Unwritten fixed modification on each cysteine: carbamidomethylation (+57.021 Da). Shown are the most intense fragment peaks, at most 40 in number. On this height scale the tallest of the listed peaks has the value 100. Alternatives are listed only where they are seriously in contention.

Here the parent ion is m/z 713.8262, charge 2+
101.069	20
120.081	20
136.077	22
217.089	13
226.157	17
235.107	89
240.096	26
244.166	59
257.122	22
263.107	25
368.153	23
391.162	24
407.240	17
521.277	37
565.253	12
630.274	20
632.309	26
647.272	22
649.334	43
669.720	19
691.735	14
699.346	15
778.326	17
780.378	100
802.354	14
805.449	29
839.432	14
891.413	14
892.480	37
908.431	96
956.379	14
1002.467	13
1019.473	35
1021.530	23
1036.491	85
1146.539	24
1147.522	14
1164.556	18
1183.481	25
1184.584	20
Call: DFQQQMQNYPK
ID confidence: 0.99
Calculated monoisotopic mass: 1425.6347 Da; Mass error: +2.2 ppm; Neutral mass: 1425.638 Da
Identified fragments: [(244.17, "y2"), (521.28, "y4"), (649.33, "y5"), (780.38, "y6"), (908.43, "y7"), (1036.49, "y8"), (1164.56, "y9"), (263.11, "b2"), (391.16, "b3"), (647.27, "b5"), (778.33, "b6"), (1183.48, "b9"), (226.16, "y2-H2O"), (632.31, "y5-NH3"), (891.41, "y7-NH3"), (1019.47, "y8-NH3"), (1147.52, "y9-NH3"), (235.11, "a2"), (120.08, "Imm-F"), (136.08, "Imm-Y")]

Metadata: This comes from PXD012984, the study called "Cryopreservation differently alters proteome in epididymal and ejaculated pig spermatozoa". The sample analysed here came from Sus scrofa domesticus. Conditions of this sample: material: spermatozoa. Protease: trypsin. Measured on TripleTOF 5600.